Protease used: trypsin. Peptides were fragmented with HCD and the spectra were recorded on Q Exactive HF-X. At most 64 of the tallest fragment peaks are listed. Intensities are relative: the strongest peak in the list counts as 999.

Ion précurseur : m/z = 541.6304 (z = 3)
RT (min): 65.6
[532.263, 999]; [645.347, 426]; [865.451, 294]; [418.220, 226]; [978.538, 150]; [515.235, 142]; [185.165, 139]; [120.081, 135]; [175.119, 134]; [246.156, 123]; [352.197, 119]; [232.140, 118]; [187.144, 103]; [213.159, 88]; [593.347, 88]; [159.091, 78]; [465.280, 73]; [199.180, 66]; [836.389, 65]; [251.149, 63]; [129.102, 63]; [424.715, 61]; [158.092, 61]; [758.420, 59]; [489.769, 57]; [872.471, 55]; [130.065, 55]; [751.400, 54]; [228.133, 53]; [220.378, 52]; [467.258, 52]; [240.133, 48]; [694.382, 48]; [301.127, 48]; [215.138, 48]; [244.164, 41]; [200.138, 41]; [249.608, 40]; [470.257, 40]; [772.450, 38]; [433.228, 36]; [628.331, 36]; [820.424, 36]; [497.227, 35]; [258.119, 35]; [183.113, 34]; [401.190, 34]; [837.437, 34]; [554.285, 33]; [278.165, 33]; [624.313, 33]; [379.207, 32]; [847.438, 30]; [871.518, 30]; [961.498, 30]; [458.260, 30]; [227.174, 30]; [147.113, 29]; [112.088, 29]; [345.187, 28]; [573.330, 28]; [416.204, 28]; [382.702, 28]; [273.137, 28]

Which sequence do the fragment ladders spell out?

Since the precursor at m/z 541.6304 has charge 3+, its neutral mass is 1621.869 Da.

Beginning at water plus a proton (19.018), read the y ions from the C-terminus:
y1 175.119: +156.101 = R
y2 232.140: +57.021 = G
y3 418.220: +186.080 = W
y4 532.263: +114.043 = N
y5 645.347: +113.084 = L/I
y6 758.420: +113.073 = L/I
y7 872.471: +114.051 = N
Difference between MH+ and the last y ion: 750.41 = an unassigned stretch

b-ion ladder, read starting at the N-terminus, from a single proton (1.007):
b2 215.138: +214.131 = a gap consistent with L/I + T
b3 352.197: +137.059 = H
b4 465.280: +113.083 = L/I
b5 593.347: +128.067 = Q
b6 694.382: +101.035 = T
b7 751.400: +57.018 = G
b8 865.451: +114.051 = N
b9 978.538: +113.087 = L/I

Putting the steps together: [gap 214.131]HLQTGNLLNWGR. This is not a full sequence. Mass does not tell L from I, so L stands for either.

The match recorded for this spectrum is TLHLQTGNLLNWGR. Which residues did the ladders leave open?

TL accounts for the 214.131 gap (calc. 214.132).
Its calculated mass is 1621.869 Da, and the precursor gives 1621.869.

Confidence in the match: confident, 99%
Peak assignments:
112.088: imm(R-17)
158.092: y1-17
159.091: imm(W)
175.119: y1
187.144: a2
199.180: int LL-28
200.138: int NL-28
215.138: b2
227.174: int LL
228.133: int NL
232.140: y2
251.149: int LH
258.119: y4-17^2
301.127: int NW
352.197: b3
379.207: int HLQ
401.190: y3-17
418.220: y3
424.715: b8-17^2
433.228: b8^2
465.280: b4
489.769: b9^2
515.235: y4-17
532.263: y4
593.347: b5
645.347: y5
694.382: b6
751.400: b7
758.420: y6
847.438: b8-18
865.451: b8
872.471: y7
961.498: b9-17
978.538: b9